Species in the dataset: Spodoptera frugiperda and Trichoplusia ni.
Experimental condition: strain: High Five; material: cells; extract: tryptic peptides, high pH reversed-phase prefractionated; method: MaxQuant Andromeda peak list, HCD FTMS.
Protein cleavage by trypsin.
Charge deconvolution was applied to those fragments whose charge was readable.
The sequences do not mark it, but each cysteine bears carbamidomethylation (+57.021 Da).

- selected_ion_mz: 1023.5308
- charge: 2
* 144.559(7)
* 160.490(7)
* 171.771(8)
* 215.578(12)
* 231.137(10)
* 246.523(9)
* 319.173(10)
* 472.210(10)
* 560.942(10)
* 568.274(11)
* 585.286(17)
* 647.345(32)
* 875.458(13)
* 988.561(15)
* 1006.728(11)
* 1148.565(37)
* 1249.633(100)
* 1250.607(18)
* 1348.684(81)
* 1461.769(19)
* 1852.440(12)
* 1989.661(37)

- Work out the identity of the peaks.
  319.173: y3
647.345: y6
875.458: y8
1148.565: y10
1249.633: y11
1348.684: y12
1461.769: y13
472.210: b4
585.286: b5

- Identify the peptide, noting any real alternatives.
    EVENLLVTCILDNTISGR: confident, 99%

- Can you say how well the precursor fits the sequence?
  Against the calculated m/z of 1023.5304, the error is +0.4 ppm.